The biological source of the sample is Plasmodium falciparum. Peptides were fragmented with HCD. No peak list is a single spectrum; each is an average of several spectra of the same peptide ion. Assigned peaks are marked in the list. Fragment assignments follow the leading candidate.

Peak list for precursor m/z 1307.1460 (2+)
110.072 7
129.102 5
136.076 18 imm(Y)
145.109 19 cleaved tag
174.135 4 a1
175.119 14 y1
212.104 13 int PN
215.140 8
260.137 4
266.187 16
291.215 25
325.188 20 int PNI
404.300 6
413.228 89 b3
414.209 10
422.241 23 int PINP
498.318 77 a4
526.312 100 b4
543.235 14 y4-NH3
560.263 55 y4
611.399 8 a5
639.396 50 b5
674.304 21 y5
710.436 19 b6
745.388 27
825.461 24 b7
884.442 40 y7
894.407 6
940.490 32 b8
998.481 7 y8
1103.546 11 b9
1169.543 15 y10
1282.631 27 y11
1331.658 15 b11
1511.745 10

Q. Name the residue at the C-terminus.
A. It is arginine (R).

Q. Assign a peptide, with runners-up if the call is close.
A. (+144.10)-GPNILADDYLDINGNPINPQC(+57.02)R
Chance of being right: 99%

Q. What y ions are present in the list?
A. y1, y4, y5, y7, y8, y10 and y11.

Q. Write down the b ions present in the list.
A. b3, b4, b5, b6, b7, b8, b9 and b11.

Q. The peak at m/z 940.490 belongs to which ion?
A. The ion at m/z 940.490 is b8, corresponding to the first 8 residues (GPNILADD), charge 1+.